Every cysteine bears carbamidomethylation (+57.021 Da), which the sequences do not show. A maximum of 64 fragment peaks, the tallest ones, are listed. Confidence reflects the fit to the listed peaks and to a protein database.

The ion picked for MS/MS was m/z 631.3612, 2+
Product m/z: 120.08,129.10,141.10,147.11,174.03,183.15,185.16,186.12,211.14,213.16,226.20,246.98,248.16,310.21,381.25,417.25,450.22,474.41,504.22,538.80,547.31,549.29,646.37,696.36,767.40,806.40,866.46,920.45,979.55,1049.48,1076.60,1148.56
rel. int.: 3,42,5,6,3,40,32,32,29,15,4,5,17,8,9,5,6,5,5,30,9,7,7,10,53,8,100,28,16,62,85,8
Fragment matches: Imm-F at 120.08; y1-H2O at 129.10; y1 at 147.11; internal-PI-CO at 183.15; internal-IV-CO at 185.16; b2 at 186.12; internal-PI at 211.14; internal-IV at 213.16; y2 at 248.16; internal-PIV at 310.21; internal-PIVA at 381.25; internal-VAFV at 417.25; y4 at 450.22; y10(2+) at 538.80; y5 at 549.29; y6 at 696.36; y7 at 767.40; y8 at 866.46; y9 at 979.55; y10 at 1076.60
Peptide candidates:
1) GKPIVAFVSN[Deamidated]TK, probability 95%
Mods: deamidation on N10
Elemental formula: C58H96N14O17
Precursor mass error: +0.0 ppm
Explained intensity: 79%
Cleavages seen: 9 of 11
Neutral mass: 1260.708 Da
Order not shown by the fragments: G1-K2, S9-N10

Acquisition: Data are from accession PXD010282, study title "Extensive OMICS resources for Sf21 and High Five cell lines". Organisms in this study: Spodoptera frugiperda and Trichoplusia ni. Experimental condition: strain: High Five; material: cells; extract: tryptic peptides, high pH reversed-phase prefractionated; method: MaxQuant Andromeda peak list, HCD FTMS. Peptides were produced with trypsin as the protease. Where isotope peaks gave a fragment's charge, it was converted to its singly charged m/z.